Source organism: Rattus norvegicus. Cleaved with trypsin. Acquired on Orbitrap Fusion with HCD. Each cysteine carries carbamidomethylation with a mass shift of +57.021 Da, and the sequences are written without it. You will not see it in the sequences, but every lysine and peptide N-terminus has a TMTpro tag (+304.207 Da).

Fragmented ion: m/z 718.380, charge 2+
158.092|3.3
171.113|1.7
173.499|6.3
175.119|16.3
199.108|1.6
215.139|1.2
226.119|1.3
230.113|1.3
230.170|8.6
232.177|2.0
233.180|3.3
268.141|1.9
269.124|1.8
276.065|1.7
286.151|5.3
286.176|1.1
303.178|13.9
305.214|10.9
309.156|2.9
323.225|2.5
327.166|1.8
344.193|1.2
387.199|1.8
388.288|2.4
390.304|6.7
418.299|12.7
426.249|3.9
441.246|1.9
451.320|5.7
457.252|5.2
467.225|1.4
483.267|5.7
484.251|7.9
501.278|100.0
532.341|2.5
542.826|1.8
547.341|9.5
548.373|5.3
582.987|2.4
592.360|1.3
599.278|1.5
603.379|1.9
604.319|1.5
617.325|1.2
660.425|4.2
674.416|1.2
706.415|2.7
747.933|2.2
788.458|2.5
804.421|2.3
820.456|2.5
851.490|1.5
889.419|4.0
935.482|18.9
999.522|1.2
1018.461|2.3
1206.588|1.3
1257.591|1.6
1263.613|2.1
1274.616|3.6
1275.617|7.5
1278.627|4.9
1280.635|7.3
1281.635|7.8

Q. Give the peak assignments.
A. 158.092 y1-NH3, 171.113 internal PT-CO, 175.119 y1, 199.108 internal PT, 230.113 internal TQ, 276.065 internal CD, 286.151 y2-NH3, 303.178 y2, 305.214 cleaved tag, 309.156 internal PTQ-H2O, 327.166 internal PTQ, 387.199 y3-NH3, 390.304 a1, 418.299 b1, 483.267 y4-H2O, 484.251 y4-NH3, 501.278 y4, 547.341 b2, 599.278 y5-NH3, 660.425 b3, 820.456 b4, 889.419 y7, 935.482 b5, 1018.461 y8

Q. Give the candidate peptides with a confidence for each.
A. LELCDPTQR
Estimated probability: 0.99

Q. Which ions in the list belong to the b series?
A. b1, b2, b3, b4 and b5.

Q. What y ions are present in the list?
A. y1, y2, y4, y7 and y8.

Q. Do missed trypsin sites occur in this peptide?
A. No, none.

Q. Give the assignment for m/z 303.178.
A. m/z 303.178 is y2: the last 2 residues (QR), charge 1+.